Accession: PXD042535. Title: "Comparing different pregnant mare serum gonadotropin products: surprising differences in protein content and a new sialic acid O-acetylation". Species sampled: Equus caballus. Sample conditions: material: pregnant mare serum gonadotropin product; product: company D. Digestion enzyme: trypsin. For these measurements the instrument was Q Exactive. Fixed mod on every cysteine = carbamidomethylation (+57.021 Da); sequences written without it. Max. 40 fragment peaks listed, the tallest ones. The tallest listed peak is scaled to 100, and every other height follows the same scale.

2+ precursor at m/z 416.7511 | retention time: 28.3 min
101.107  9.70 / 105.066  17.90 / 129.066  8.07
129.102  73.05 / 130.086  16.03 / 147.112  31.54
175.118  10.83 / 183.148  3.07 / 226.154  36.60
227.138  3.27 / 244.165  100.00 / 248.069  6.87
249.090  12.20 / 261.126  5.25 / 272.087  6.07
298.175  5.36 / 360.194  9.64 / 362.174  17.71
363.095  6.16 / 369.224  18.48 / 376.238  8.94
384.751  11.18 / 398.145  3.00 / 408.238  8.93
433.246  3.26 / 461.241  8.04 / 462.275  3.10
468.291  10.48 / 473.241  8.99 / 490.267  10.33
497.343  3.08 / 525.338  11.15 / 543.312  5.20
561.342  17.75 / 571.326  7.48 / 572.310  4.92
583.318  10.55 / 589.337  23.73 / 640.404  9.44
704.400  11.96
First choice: KTM[Oxidation]LVPK (prob. 99%)
Calculated mass: 831.4888 Da
Matched intensity: 78%
Taxon: Equus caballus
Order taken from the database: T2-L4
Assigned peaks: 101.107 (a1), 129.102 (y1-H2O), 130.086 (y1-NH3), 147.112 (y1), 226.154 (y2-H2O), 227.138 (y2-NH3), 244.165 (y2), 249.090 (int. TM[Oxidation]), 261.126 (int. M[Oxidation]L), 360.194 (int. M[Oxidation]LV), 362.174 (int. TM[Oxidation]L), 384.751 (precursor-CH4SO²⁺), 408.238 (precursor-NH3²⁺), 461.241 (int. TM[Oxidation]LV), 462.275 (a4), 473.241 (b4-NH3), 490.267 (b4), 525.338 (b5-CH4SO), 561.342 (a5), 571.326 (b5-H2O), 572.310 (b5-NH3), 589.337 (b5), 640.404 (y6-CH4SO), 704.400 (y6)